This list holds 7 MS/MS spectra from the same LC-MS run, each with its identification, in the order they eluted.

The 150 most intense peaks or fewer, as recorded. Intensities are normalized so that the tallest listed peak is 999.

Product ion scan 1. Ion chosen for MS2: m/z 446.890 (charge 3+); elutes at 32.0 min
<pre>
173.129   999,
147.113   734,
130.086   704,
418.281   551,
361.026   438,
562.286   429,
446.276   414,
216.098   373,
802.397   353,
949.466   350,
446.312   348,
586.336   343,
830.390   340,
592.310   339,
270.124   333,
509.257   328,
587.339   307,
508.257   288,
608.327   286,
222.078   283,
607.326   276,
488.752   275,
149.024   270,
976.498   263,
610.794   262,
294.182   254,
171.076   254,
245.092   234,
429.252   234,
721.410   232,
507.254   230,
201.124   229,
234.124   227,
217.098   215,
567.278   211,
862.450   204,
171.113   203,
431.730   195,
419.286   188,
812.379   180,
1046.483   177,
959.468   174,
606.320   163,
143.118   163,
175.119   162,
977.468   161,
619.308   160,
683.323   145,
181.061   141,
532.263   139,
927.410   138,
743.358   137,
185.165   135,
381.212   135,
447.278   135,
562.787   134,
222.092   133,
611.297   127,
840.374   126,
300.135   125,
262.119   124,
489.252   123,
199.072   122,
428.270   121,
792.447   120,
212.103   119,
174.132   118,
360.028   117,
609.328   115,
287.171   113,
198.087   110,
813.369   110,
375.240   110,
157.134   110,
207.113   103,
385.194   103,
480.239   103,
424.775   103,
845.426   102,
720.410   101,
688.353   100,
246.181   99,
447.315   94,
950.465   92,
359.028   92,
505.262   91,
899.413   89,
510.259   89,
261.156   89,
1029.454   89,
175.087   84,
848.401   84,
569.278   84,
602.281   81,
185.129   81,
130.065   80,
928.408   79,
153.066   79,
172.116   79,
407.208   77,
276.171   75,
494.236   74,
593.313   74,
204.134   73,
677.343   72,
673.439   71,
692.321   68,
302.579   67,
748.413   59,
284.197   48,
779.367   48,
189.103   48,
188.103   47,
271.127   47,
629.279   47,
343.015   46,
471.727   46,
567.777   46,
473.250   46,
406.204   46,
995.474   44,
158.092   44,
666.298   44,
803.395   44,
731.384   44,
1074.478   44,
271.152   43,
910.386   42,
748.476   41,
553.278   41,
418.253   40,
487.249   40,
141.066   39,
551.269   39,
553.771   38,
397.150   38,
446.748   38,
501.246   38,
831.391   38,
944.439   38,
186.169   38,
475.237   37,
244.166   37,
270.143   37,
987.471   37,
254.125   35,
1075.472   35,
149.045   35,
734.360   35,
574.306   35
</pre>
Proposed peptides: {"TNFNNRPNSFK": "99%"}
Interpreted peaks:
| m/z | ion |
|---|---|
| 130.086 | y1-NH3 |
| 147.113 | y1 |
| 188.103 | a2 |
| 198.087 | b2-H2O |
| 199.072 | b2-NH3 |
| 216.098 | b2 |
| 276.171 | y2-H2O |
| 294.182 | y2 |
| 381.212 | y3 |
| 385.194 | internal NNR |
| 431.730 | y7^2 |
| 480.239 | y8-NH3^2 |
| 488.752 | y8^2 |
| 489.252 | y8^2 isotope |
| 532.263 | internal FNNR |
| 553.278 | y9-H2O^2 |
| 553.771 | y9-NH3^2 |
| 562.286 | y9^2 |
| 562.787 | y9^2 isotope |
| 592.310 | y5 |
| 593.313 | y5 isotope |
| 610.794 | y10-NH3^2 |
| 611.297 | y10-NH3^2 isotope |
| 619.308 | y10^2 |
| 731.384 | y6-NH3 |
| 748.413 | y6 |
| 845.426 | y7-NH3 |
| 862.450 | y7 |
| 959.468 | y8-NH3 |
| 976.498 | y8 |

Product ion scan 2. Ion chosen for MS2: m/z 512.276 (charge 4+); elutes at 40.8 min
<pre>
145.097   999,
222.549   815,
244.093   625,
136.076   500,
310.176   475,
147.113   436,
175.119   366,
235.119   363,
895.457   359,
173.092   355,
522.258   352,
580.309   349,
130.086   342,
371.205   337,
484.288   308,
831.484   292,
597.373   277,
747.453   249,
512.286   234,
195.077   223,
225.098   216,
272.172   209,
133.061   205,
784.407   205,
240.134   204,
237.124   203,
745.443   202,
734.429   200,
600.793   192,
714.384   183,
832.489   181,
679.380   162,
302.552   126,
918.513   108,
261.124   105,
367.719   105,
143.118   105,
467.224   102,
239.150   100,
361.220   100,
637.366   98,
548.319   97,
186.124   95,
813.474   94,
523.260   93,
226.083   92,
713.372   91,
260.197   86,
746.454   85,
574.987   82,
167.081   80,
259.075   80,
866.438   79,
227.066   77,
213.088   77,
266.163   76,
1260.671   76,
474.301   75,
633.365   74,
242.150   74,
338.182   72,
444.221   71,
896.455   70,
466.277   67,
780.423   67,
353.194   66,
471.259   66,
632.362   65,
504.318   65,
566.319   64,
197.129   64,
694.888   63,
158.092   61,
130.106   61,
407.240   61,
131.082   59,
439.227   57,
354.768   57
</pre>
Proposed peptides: {"TADQLQKENVSPHLISHK isolated at M+1": "99%"}
Interpreted peaks:
| m/z | ion |
|---|---|
| 130.086 | y1-NH3 |
| 145.097 | a2 |
| 147.113 | y1 |
| 173.092 | b2 |
| 266.163 | y2-H2O |
| 338.182 | internal ISH |
| 353.194 | y3-H2O |
| 367.719 | y6^2 |
| 371.205 | y3 |
| 407.240 | y7-H2O^2 |
| 466.277 | y4-H2O |
| 471.259 | internal KENV |
| 484.288 | y4 |
| 548.319 | internal PHLIS |
| 566.319 | y10^2 |
| 597.373 | y5 |
| 694.888 | y12^2 |
| 734.429 | y6 |
| 813.474 | y7-H2O |
| 831.484 | y7 |
| 832.489 | y7 isotope |
| 918.513 | y8 |
| 1260.671 | y11 |

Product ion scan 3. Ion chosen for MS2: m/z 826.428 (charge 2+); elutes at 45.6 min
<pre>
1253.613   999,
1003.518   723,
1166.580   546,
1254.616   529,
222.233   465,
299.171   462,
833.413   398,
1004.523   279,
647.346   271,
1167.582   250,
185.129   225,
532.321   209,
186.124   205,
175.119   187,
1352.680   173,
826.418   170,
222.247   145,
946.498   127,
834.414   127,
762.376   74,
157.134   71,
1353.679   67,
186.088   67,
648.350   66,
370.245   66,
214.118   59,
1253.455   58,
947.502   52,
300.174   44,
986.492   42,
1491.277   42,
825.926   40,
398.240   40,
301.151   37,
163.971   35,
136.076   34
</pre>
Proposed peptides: {"LANVSYGIADDQTKR isolated at M+1": "99%"}
Interpreted peaks:
| m/z | ion |
|---|---|
| 136.076 | Y immonium |
| 157.134 | a2 |
| 175.119 | y1 |
| 185.129 | b2 |
| 186.088 | internal AN |
| 186.124 | internal NV-CO |
| 214.118 | internal NV |
| 299.171 | b3 |
| 300.174 | b3 isotope |
| 301.151 | internal NVS |
| 370.245 | a4 |
| 398.240 | b4 |
| 532.321 | y4 |
| 647.346 | y5 |
| 648.350 | y5 isotope |
| 762.376 | y6 |
| 825.926 | p^2 |
| 833.413 | y7 |
| 834.414 | y7 isotope |
| 946.498 | y8 |
| 947.502 | y8 isotope |
| 986.492 | b10-H2O |
| 1003.518 | y9 |
| 1004.523 | y9 isotope |
| 1166.580 | y10 |
| 1167.582 | y10 isotope |
| 1253.613 | y11 |
| 1254.616 | y11 isotope |
| 1352.680 | y12 |
| 1353.679 | y12 isotope |

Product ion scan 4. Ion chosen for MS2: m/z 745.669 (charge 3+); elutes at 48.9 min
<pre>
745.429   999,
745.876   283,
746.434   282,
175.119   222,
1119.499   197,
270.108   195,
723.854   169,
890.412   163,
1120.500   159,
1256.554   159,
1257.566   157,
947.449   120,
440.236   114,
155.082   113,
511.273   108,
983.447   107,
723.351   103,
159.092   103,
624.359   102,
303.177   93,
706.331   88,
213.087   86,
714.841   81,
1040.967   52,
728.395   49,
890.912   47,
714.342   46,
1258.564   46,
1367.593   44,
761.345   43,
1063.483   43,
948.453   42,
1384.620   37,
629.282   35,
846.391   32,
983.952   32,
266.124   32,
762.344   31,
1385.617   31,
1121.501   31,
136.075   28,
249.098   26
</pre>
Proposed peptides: {"GPDWSGLHQHGDC(cam)YLAHQR isolated at M+1": "99%"}
Interpreted peaks:
| m/z | ion |
|---|---|
| 136.075 | Y immonium |
| 155.082 | b2 |
| 159.092 | W immonium |
| 175.119 | y1 |
| 213.087 | internal PD |
| 266.124 | internal HQ |
| 270.108 | b3 |
| 303.177 | y2 |
| 440.236 | y3 |
| 511.273 | y4 |
| 624.359 | y5 |
| 761.345 | y12^2 |
| 846.391 | y14^2 |
| 947.449 | y7 |
| 948.453 | y7 isotope |
| 1119.499 | y9 |
| 1120.500 | y9 isotope |
| 1121.501 | y9 2nd isotope |
| 1256.554 | y10 |
| 1257.566 | y10 isotope |
| 1258.564 | y10 2nd isotope |
| 1367.593 | y11-NH3 |
| 1384.620 | y11 |
| 1385.617 | y11 isotope |

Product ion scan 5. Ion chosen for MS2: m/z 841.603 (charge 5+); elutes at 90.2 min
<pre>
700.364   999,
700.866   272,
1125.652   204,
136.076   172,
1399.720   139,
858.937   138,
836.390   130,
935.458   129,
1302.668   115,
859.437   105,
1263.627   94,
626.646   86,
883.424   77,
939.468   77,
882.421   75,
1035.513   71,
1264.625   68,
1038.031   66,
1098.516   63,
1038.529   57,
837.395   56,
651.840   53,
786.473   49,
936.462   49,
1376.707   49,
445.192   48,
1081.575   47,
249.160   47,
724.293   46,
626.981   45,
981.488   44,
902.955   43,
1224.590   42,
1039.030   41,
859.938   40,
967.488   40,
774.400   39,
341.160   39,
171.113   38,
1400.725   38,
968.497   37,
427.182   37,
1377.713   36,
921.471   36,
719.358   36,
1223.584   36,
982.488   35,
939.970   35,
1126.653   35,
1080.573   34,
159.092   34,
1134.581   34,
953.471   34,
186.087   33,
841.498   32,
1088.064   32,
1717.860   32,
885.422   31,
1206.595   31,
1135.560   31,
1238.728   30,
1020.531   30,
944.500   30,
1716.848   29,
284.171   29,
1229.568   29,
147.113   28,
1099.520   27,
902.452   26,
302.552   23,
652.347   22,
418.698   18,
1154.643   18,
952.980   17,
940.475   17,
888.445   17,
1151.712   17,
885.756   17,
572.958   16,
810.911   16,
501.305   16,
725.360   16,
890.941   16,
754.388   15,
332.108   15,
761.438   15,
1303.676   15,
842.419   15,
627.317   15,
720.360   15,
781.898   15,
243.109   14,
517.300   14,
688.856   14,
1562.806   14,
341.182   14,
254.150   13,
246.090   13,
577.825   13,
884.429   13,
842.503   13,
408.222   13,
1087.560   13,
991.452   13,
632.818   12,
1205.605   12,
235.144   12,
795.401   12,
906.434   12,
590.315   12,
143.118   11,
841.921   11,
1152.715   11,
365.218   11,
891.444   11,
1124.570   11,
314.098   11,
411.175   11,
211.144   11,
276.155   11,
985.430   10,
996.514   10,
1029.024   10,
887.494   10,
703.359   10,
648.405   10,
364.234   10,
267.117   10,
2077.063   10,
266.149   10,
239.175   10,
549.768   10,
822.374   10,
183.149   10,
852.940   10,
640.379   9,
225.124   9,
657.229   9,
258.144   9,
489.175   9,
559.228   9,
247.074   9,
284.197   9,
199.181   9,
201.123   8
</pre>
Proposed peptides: {"IIHDN(deam)GGQVYMDGANMNAQVGLTSPGWIGADVC(cam)HLNLHK": "85%"}
Interpreted peaks:
| m/z | ion |
|---|---|
| 136.076 | Y immonium |
| 147.113 | y1 |
| 159.092 | W immonium |
| 199.181 | a2 |
| 243.109 | internal GGQ |
| 284.171 | y2 |
| 341.160 | internal PGW |
| 364.234 | b3 |
| 418.698 | b8^2 |
| 549.768 | b10^2 |
| 572.958 | y15^3 |
| 688.856 | y12^2 |
| 761.438 | y6 |
| 781.898 | y13^2 |
| 836.390 | b8 |
| 837.395 | b8 isotope |
| 858.937 | y15^2 |
| 859.437 | y15^2 isotope |
| 859.938 | y15^2 2nd isotope |
| 902.452 | y16^2 |
| 902.955 | y16^2 isotope |
| 921.471 | y7 |
| 935.458 | b9 |
| 936.462 | b9 isotope |
| 952.980 | y17^2 |
| 1020.531 | y8 |
| 1029.024 | y19-H2O^2 |
| 1038.031 | y19^2 |
| 1038.529 | y19^2 isotope |
| 1039.030 | y19^2 2nd isotope |
| 1087.560 | y20^2 |
| 1088.064 | y20^2 isotope |
| 1098.516 | b10 |
| 1099.520 | b10 isotope |
| 1135.560 | y9 |
| 1206.595 | y10 |
| 1229.568 | b11 |
| 1263.627 | y11 |
| 1264.625 | y11 isotope |
| 1376.707 | y12 |
| 1377.713 | y12 isotope |
| 1562.806 | y13 |
| 1716.848 | y15 |
| 1717.860 | y15 isotope |

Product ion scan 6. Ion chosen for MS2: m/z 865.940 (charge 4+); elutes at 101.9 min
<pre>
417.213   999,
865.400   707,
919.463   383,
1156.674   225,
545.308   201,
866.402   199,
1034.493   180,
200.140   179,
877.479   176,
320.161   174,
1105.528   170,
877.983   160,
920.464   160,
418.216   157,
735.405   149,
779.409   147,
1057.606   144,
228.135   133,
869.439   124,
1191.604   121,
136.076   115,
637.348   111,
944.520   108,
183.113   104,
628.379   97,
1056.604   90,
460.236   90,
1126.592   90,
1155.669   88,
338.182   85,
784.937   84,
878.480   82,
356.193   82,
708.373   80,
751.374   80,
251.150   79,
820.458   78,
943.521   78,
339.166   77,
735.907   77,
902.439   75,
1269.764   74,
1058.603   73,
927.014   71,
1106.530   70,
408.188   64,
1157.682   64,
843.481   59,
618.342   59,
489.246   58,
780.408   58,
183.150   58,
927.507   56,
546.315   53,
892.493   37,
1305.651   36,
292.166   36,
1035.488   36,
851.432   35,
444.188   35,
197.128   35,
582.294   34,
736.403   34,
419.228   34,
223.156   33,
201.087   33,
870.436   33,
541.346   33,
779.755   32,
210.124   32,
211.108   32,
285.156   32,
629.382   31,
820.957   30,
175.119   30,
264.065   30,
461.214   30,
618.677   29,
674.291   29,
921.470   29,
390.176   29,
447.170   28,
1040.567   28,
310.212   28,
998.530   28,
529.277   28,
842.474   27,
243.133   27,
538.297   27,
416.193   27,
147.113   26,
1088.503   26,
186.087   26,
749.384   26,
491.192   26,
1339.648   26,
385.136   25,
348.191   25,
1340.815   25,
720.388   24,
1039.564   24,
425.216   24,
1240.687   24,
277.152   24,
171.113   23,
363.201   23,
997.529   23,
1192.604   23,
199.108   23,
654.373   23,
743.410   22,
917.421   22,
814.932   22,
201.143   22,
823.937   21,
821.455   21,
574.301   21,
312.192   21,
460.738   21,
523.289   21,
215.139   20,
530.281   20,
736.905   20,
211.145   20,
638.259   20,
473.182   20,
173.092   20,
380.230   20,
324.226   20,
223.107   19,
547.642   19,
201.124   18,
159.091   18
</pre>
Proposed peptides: {"HLC(cam)LLTMKPVIYVANVAESDVADPANNNYVK isolated at M+2": "98%"}
Interpreted peaks:
| m/z | ion |
|---|---|
| 136.076 | Y immonium |
| 147.113 | y1 |
| 223.156 | a2 |
| 251.150 | b2 |
| 285.156 | internal VAN |
| 310.212 | internal PVI |
| 356.193 | internal ANVA |
| 460.236 | y8^2 |
| 460.738 | y8^2 isotope |
| 523.289 | y4 |
| 618.342 | b16^3 |
| 618.677 | b16^3 isotope |
| 637.348 | b5 |
| 674.291 | internal PANNNY |
| 720.388 | b6-H2O |
| 735.405 | b12^2 |
| 735.907 | b12^2 isotope |
| 736.403 | b12^2 2nd isotope |
| 736.905 | b12^2 3rd isotope |
| 751.374 | y6 |
| 784.937 | b13^2 |
| 820.458 | b14^2 |
| 820.957 | b14^2 isotope |
| 821.455 | b14^2 2nd isotope |
| 851.432 | b7-H2O |
| 869.439 | b7 |
| 870.436 | b7 isotope |
| 877.479 | b15^2 |
| 877.983 | b15^2 isotope |
| 878.480 | b15^2 2nd isotope |
| 902.439 | y8-NH3 |
| 919.463 | y8 |
| 920.464 | y8 isotope |
| 921.470 | y8 2nd isotope |
| 927.014 | b16^2 |
| 997.529 | b8 |
| 998.530 | b8 isotope |
| 1034.493 | y9 |
| 1035.488 | y9 isotope |
| 1088.503 | y10-NH3 |
| 1105.528 | y10 |
| 1106.530 | y10 isotope |

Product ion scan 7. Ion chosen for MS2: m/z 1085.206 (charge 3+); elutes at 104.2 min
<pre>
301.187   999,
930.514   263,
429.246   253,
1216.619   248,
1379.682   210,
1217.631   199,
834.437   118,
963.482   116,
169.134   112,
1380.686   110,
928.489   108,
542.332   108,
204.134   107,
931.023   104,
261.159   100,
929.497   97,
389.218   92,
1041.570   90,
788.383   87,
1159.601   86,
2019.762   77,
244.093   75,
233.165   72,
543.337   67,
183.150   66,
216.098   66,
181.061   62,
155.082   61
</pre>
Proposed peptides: {"LFQSQGGPIIMSQIENEYGPVEYEIGAPGK isolated at M+2": "90%"}
Interpreted peaks:
| m/z | ion |
|---|---|
| 155.082 | internal GP |
| 204.134 | y2 |
| 216.098 | internal QS |
| 233.165 | a2 |
| 244.093 | internal EN |
| 261.159 | b2 |
| 301.187 | y3 |
| 389.218 | b3 |
| 429.246 | y5 |
| 542.332 | y6 |
| 543.337 | y6 isotope |
| 834.437 | y8 |
| 928.489 | b9 |
| 929.497 | b9 isotope |
| 963.482 | y9 |
| 1041.570 | b10 |
| 1159.601 | y11 |
| 1216.619 | y12 |
| 1217.631 | y12 isotope |
| 1379.682 | y13 |
| 1380.686 | y13 isotope |

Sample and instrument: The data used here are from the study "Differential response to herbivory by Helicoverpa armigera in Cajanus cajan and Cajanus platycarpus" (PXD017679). Species of origin: Cajanus cajan. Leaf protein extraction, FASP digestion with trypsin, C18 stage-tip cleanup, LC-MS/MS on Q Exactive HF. The sample: material: leaf. Proteins were cut into peptides with trypsin. Instrument: Q Exactive HF.